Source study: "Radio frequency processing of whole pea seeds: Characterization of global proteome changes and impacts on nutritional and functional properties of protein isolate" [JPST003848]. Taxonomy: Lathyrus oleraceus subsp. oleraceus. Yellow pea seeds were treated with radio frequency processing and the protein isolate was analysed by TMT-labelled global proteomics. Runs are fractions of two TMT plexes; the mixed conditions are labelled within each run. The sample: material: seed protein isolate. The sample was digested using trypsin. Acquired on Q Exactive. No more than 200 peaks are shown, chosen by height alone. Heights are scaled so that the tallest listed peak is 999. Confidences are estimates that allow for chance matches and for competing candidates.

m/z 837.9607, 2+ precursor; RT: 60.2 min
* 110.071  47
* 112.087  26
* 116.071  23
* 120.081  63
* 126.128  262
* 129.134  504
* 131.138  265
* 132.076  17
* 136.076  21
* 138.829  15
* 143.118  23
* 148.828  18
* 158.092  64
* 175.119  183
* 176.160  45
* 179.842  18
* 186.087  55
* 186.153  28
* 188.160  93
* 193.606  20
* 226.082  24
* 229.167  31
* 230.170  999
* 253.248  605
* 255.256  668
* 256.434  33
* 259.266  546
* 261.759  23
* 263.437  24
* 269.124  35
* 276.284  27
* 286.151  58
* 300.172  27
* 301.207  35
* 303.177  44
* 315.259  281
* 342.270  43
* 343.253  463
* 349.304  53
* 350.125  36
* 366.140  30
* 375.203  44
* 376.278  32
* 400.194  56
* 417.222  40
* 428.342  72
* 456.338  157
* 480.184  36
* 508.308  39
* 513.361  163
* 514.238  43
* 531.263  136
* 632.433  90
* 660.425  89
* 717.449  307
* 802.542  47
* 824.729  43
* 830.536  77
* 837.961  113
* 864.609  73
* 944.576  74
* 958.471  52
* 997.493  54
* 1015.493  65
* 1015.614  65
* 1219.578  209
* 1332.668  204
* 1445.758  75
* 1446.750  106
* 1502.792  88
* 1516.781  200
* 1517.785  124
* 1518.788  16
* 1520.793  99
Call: (+229.16)-LLGFGINAENNQR [99%]
Mods: a TMT 6/10/11-plex tag on the N-terminus | Chemical formula: C70[13C]4H120N21[15N]O22 | Calculated mass: 1673.9052 Da | Intensity explained: 59% | Bond coverage: 12 of 12 | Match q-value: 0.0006
Assigned peaks:
175.119	y1 +R
303.177	y2 +Q
417.222	y3 +N
531.263	y4 +N
958.471	y8
1015.493	y9 +G
1219.578	y11 +GF
1332.668	y12 +L
343.253	b1 +(+229.16)-L
456.338	b2 +L
513.361	b3 +G
660.425	b4 +F
717.449	b5 +G
830.536	b6 +I
944.576	b7 +N
1015.614	b8 +A
158.092	y1-NH3
286.151	y2-NH3
400.194	y3-NH3
514.238	y4-NH3
315.259	a1
428.342	a2
632.433	a4
802.542	a6
837.961	p 2+
375.203	LGFG internal
112.087	immonium R-NH3
120.081	immonium F
230.170	tag ion
126.128	tag reporter
129.134	tag reporter
131.138	tag reporter